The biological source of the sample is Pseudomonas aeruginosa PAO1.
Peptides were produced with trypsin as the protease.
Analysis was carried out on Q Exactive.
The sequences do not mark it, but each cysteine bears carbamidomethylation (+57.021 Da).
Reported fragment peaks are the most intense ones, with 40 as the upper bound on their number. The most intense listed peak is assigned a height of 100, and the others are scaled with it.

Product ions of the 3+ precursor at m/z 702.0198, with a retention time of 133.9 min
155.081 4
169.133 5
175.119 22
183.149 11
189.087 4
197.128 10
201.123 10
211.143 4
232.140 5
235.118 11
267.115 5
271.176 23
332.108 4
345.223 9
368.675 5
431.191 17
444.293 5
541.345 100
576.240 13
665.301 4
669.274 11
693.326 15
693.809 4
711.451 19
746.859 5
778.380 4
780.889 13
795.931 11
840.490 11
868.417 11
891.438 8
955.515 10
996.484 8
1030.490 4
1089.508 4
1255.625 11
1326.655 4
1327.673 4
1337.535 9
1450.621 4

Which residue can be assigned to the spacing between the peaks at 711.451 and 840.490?
The difference is 129.039, which corresponds to glutamate (E), residue mass 129.043.

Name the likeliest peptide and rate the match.
IPGFEPHAANDDEGLPVIGR (almost certain)

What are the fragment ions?
int(PG): 155.08
int(PV-CO): 169.13
y1: 175.12
a2: 183.15
int(PV): 197.13
b2: 211.14
y2: 232.14
int(PH): 235.12
y5(2+): 271.18
y3: 345.22
int(PGFE): 431.19
y4: 444.29
y5: 541.35
int(PGFEPH): 665.30
y7: 711.45
b7: 778.38
y15(2+): 780.89
y8: 840.49
y9: 955.52
y12: 1255.63
y13: 1326.66
b14: 1450.62